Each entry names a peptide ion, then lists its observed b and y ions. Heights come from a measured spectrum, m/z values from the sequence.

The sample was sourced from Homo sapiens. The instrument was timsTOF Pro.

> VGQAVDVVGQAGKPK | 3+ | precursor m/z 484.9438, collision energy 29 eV
{244.166, 331} = y2,{285.156, 286} = b3,{343.203, 212} = y7^2,{356.193, 366} = b4,{372.261, 190} = y3,
{392.737, 193} = y8^2,{429.282, 469} = y4,{442.272, 145} = y9^2,{455.261, 228} = b5,{499.785, 167} = y10^2,
{500.319, 578} = y5,{549.319, 112} = y11^2,{570.288, 649} = b6,{584.838, 263} = y12^2,{605.333, 129} = b13^2,
{628.378, 132} = y6,{669.357, 488} = b7,{677.378, 93} = y14^2,{685.399, 999} = y7,{768.425, 109} = b8,
{784.468, 498} = y8,{883.536, 129} = y9,{998.563, 257} = y10,{1097.631, 183} = y11,{1168.668, 225} = y12

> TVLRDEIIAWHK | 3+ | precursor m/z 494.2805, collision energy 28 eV
{284.172, 301} = y2,{327.690, 174} = y5^2,{357.693, 162} = b6^2,{470.251, 517} = y3,{470.309, 90} = b4,
{506.267, 94} = y8^2,{541.288, 572} = y4,{584.317, 160} = y9^2,{585.336, 90} = b5,{640.859, 999} = y10^2,
{654.372, 345} = y5,{690.393, 199} = y11^2,{714.378, 677} = b6,{767.456, 59} = y6,{827.462, 269} = b7,
{896.499, 98} = y7,{940.546, 72} = b8,{1011.583, 53} = b9,{1197.663, 49} = b10

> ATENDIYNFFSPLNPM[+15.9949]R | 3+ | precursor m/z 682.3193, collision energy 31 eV
{302.135, 271} = b3,{372.197, 999} = y6^2,{415.713, 371} = y7^2,{416.178, 285} = b4,{419.207, 542} = y3,
{489.247, 389} = y8^2,{531.205, 425} = b5,{533.250, 515} = y4,{644.289, 700} = b6,{646.334, 339} = y5,
{701.335, 425} = y11^2,{743.387, 999} = y6,{807.352, 276} = b7,{830.419, 981} = y7,{921.395, 194} = b8,
{977.487, 407} = y8,{1068.463, 678} = b9,{1124.556, 203} = y9,{1238.599, 108} = y10

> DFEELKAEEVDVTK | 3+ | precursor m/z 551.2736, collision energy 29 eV
{248.160, 531} = y2,{263.103, 336} = b2,{347.229, 523} = y3,{392.145, 546} = b3,{462.256, 609} = y4,
{509.774, 718} = y9^2,{521.188, 453} = b4,{561.324, 445} = y5,{566.316, 460} = y10^2,{630.838, 554} = y11^2,
{634.272, 281} = b5,{690.367, 726} = y6,{695.359, 999} = y12^2,{819.409, 718} = y7,{833.404, 578} = b7,
{890.447, 812} = y8,{1018.542, 843} = y9,{1131.626, 406} = y10,{1190.558, 187} = b10,{1305.584, 86} = b11

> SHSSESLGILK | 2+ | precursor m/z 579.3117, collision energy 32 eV
{225.098, 863} = b2,{260.197, 318} = y2,{430.302, 601} = y4,{528.205, 693} = b5,{630.419, 999} = y6,
{785.342, 647} = b8,{846.493, 647} = y8,{898.427, 250} = b9,{933.525, 125} = y9,{1070.584, 431} = y10

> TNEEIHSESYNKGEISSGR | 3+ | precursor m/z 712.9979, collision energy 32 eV
{319.172, 175} = y3,{345.140, 709} = b3,{406.204, 496} = y4,{417.227, 618} = y8^2,{474.183, 778} = b4,
{474.249, 511} = y9^2,{519.289, 541} = y5,{555.781, 404} = y10^2,{587.267, 480} = b5,{599.297, 381} = y11^2,
{648.331, 435} = y6,{652.773, 572} = b11^2,{663.818, 404} = y12^2,{705.353, 938} = y7,{707.334, 503} = y13^2,
{716.821, 450} = b12^2,{724.326, 480} = b6,{745.331, 114} = b13^2,{775.863, 999} = y14^2,{809.853, 282} = b14^2,
{811.358, 198} = b7,{832.405, 572} = y15^2,{833.448, 450} = y8,{866.395, 412} = b15^2,{896.927, 656} = y16^2,
{940.401, 412} = b8,{947.490, 290} = y9,{961.448, 618} = y17^2,{1190.496, 359} = b10,{1197.586, 420} = y11,
{1304.539, 191} = b11,{1326.628, 84} = y12,{1432.634, 92} = b12,{1550.719, 297} = y14

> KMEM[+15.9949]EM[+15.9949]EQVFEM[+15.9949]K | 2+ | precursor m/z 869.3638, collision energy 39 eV
{294.148, 848} = y2,{389.185, 684} = b3,{423.191, 547} = y3,{570.259, 561} = y4,{665.263, 739} = b5,
{669.328, 684} = y5,{926.429, 657} = y7,{941.341, 698} = b7,{1069.400, 725} = b8,{1073.464, 506} = y8,
{1168.468, 999} = b9,{1202.507, 329} = y9,{1349.542, 547} = y10,{1444.579, 137} = b11

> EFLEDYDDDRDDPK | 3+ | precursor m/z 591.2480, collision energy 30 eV
{244.166, 999} = y2,{373.177, 632} = y6^2,{390.202, 673} = b3,{519.245, 530} = b4,{569.736, 438} = y9^2,
{627.249, 662} = y10^2,{630.321, 612} = y5,{691.771, 948} = y11^2,{745.348, 398} = y6,{748.313, 571} = y12^2,
{821.847, 673} = y13^2,{975.401, 214} = y8,{1138.465, 469} = y9,{1142.416, 377} = b9,{1253.492, 347} = y10

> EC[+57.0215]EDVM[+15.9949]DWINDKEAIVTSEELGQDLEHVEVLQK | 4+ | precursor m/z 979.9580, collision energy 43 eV
{275.171, 261} = y2,{290.081, 999} = b2,{388.255, 500} = y3,{419.123, 222} = b3,{426.751, 266} = y7^2,
{487.324, 222} = y4,{491.272, 266} = y8^2,{534.150, 339} = b4,{616.366, 355} = y5,{633.218, 261} = b5,
{669.357, 810} = y11^2,{697.867, 477} = y12^2,{715.435, 122} = y6,{754.409, 500} = y13^2,{780.254, 61} = b6,
{818.931, 278} = y14^2,{852.494, 128} = y7,{876.348, 311} = b14^2,{883.452, 283} = y15^2,{895.281, 194} = b7,
{926.968, 266} = y16^2,{977.492, 278} = y17^2,{981.536, 372} = y8,{982.424, 339} = b16^2,{1027.026, 261} = y18^2,
{1032.948, 433} = b17^2,{1081.360, 122} = b8,{1083.568, 627} = y19^2,{1119.087, 216} = y20^2,{1183.608, 222} = y21^2,
{1194.444, 150} = b9,{1209.647, 461} = y10,{1247.655, 244} = y22^2,{1262.049, 172} = b21^2,{1394.727, 128} = y12,
{1468.644, 128} = b25^2,{1507.812, 61} = y13

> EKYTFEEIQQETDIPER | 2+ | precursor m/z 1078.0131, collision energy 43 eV
{401.214, 965} = y3,{421.208, 125} = b3,{514.298, 601} = y4,{522.256, 363} = b4,{629.325, 114} = y5,
{669.324, 999} = b5,{730.373, 715} = y6,{798.367, 340} = b6,{859.416, 284} = y7,{927.409, 670} = b7,
{987.474, 908} = y8,{1040.494, 136} = b8,{1115.533, 624} = y9,{1168.552, 114} = b9,{1296.611, 659} = b10

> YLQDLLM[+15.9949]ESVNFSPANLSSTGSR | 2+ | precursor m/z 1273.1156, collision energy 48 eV
{262.151, 632} = y2,{277.155, 764} = b2,{405.213, 338} = b3,{420.220, 426} = y4,{507.252, 485} = y5,
{520.240, 529} = b4,{594.284, 206} = y6,{633.324, 367} = b5,{707.368, 823} = y7,{746.408, 294} = b6,
{893.444, 338} = b7,{989.501, 999} = y10,{1022.486, 147} = b8,{1076.533, 543} = y11,{1109.518, 896} = b9,
{1208.587, 162} = b10,{1322.630, 147} = b11,{1337.644, 162} = y13,{1556.730, 705} = b13,{1652.787, 367} = y16

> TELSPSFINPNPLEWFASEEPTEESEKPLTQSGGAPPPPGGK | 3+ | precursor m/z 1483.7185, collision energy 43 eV
{344.182, 921} = b3,{431.214, 749} = b4,{455.261, 656} = y5,{552.314, 999} = y6,{615.298, 156} = b6,
{649.367, 343} = y7,{720.404, 921} = y8,{762.367, 406} = b7,{809.433, 983} = y17^2,{875.451, 328} = b8,
{921.479, 156} = y11,{989.494, 453} = b9,{1081.042, 390} = y22^2,{1086.547, 937} = b10,{1145.563, 780} = y23^2,
{1210.085, 156} = y24^2,{1360.722, 328} = y15,{1455.693, 484} = y28^2,{1625.283, 796} = y31^2,{1700.809, 156} = b30^2

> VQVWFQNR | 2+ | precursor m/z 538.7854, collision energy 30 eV
{228.134, 178} = b2,{289.162, 126} = y2,{327.203, 202} = b3,{417.220, 360} = y3,{513.282, 76} = b4,
{564.289, 406} = y4,{660.350, 104} = b5,{750.368, 589} = y5,{849.437, 999} = y6,{977.495, 126} = y7

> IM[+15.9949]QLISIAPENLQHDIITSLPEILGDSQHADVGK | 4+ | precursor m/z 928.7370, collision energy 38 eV
{261.127, 401} = b2,{303.203, 276} = y3,{389.185, 671} = b3,{418.230, 411} = y4,{489.267, 338} = y5,
{502.269, 999} = b4,{563.778, 219} = y11^2,{615.353, 437} = b5,{620.320, 312} = y12^2,{626.326, 541} = y6,
{702.385, 234} = b6,{733.368, 265} = y14^2,{815.470, 484} = b7,{841.416, 297} = y8,{886.507, 120} = b8,
{916.982, 317} = b16^2,{940.492, 109} = y18^2,{1013.465, 245} = y10,{1024.048, 260} = b18^2,{1126.549, 291} = y11,
{1237.154, 224} = b22^2,{1239.633, 177} = y12,{1300.669, 187} = y24^2,{1465.728, 161} = y14